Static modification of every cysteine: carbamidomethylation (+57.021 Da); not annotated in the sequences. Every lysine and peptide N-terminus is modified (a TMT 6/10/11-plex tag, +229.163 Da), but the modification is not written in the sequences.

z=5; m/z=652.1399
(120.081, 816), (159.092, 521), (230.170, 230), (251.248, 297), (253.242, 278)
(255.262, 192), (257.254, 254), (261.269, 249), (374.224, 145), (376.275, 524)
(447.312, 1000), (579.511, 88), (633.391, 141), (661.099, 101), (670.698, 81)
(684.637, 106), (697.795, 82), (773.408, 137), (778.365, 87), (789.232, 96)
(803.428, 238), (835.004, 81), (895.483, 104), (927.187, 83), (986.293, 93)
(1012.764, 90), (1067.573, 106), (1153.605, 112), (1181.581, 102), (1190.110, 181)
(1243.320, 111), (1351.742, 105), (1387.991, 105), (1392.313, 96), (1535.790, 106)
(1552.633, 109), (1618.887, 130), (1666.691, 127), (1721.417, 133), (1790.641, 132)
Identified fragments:
447.312,y2
120.081,Imm-F
376.275,y1
159.092,Imm-W
803.428,b6
230.170,whole tag
374.224,b2
633.391,y3
773.408,b12²⁺
Candidates, best first:
#1 SGPFGQLFRPDNFVFGQSGAGNNWAK - 0.30
#2 SGPFGQIFRPDNFVFGQSGAGNNWAK - 0.30
#3 none of these - 0.40
These differ only by I and L, which have the same mass.
Precursor neutral mass: 3255.663 Da

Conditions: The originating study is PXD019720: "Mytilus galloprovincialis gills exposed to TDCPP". The sample was obtained from Mytilus galloprovincialis. The sample: run type: fraction series; material: gills; mixed conditions: control, solvent control (acetone) and TDCPP 10 µg/L at 7 and 28 days; extract: high pH reversed-phase peptide fraction; fraction: fraction 8. For digestion, trypsin was used. Instrument: LTQ Orbitrap Elite.